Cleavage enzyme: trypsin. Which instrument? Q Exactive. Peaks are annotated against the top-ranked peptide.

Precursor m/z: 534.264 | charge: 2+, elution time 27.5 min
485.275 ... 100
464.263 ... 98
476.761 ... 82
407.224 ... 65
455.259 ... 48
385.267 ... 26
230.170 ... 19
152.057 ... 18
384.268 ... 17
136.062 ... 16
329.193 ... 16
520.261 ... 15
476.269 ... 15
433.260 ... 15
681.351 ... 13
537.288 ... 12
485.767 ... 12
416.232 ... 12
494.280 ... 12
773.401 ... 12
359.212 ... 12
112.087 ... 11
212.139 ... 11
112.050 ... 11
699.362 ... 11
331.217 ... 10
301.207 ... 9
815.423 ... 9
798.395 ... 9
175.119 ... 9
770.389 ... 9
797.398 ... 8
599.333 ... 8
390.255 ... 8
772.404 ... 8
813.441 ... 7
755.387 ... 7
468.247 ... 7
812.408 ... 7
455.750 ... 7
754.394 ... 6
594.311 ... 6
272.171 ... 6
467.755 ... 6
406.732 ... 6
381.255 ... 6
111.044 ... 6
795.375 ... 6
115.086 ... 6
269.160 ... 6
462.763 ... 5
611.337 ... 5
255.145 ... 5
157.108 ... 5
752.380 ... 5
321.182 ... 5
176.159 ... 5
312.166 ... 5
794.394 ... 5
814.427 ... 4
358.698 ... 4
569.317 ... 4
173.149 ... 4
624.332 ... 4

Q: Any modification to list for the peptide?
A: Yes. The peptide carries the following: a TMT 6/10/11-plex tag on the N-terminus and phosphorylation on S3.

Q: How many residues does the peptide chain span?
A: Residue count: 7.

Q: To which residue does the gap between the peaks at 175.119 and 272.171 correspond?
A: A residue mass of 97.053, that of proline (P), matches the observed gap of 97.052.

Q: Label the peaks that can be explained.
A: [(175.119, "y1"), (272.171, "y2"), (329.193, "y3"), (359.212, "b1"), (416.232, "b2"), (157.108, "y1-H2O"), (255.145, "y2-NH3"), (312.166, "y3-NH3"), (611.337, "y6-H3PO4"), (321.182, "b4-H3PO4^2"), (331.217, "a1"), (485.275, "parent-H3PO4^2"), (112.087, "imm(R-NH3)"), (230.170, "intact tag")]

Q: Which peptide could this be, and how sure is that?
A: [+229.1629]-EGS[+79.9663]RGPR
Estimated probability: 95%